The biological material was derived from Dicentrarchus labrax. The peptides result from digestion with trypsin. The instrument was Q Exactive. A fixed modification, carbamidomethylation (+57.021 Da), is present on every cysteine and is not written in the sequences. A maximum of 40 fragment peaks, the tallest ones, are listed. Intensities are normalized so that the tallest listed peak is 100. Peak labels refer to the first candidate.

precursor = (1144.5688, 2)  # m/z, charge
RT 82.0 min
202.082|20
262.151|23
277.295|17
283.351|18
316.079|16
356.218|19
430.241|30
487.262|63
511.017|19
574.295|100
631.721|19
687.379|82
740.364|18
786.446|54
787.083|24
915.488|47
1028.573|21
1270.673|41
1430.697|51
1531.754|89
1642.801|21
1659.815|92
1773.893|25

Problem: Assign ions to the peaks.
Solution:
mz,ion
262.151,y2 +SR
430.241,y4 +PA
487.262,y5 +G
574.295,y6 +S
687.379,y7 +L
786.446,y8 +V
915.488,y9 +E
1028.573,y10 +L
1270.673,y12 +NQ
1430.697,y13 +C
1531.754,y14 +T
1659.815,y15 +Q
740.364,b7-17
202.082,int. SN

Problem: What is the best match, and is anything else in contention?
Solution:
* ISNSNLQTCNQLEVLSGPASR (confidence 99%)

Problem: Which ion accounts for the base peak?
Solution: m/z 574.295 = y6; the last 6 residues (SGPASR), charge 1+.